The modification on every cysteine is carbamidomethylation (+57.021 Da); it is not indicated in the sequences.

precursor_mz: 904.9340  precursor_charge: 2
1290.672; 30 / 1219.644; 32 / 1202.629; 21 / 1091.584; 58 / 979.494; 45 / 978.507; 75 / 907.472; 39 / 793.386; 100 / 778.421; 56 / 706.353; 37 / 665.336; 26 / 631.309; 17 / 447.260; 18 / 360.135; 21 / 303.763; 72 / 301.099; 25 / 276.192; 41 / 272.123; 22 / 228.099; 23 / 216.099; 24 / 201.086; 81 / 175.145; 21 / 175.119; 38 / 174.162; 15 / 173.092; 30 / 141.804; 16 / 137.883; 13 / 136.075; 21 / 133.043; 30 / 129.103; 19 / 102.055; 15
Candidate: AEASCAQLAELNNYVR
Probability correct: 0.99
Molecular formula: C75H121N23O27S; Monoisotopic mass: 1807.8523 Da; Mass error: +0.6 ppm; Intensity explained: 55%; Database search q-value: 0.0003; From protein: E1 ubiquitin-activating enzyme (Uba1, Q8T0L3); Protein's organism: Drosophila melanogaster; Measured neutral mass: 1807.853 Da; Residues the ladder does not order: A1-E2, S4-C5, N12-V15
Peak labels: 102.055 = immonium E, 133.043 = immonium C(cam), 136.075 = immonium Y, 173.092 = a_2, 175.119 = y_1, 201.086 = b_2, 272.123 = b_3, 360.135 = int. CAQ, 665.336 = y_5, 778.421 = y_6, 907.472 = y_7, 978.507 = y_8, 1091.584 = y_9, 1202.629 = y_10-NH3, 1219.644 = y_10, 1290.672 = y_11

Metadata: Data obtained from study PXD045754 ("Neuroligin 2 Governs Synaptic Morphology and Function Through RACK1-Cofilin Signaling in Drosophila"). This sample is of Drosophila melanogaster origin. Conditions of this sample: extract: affinity pull-down. Protease used: trypsin. Note that the data were acquired on Q Exactive with HCD fragmentation.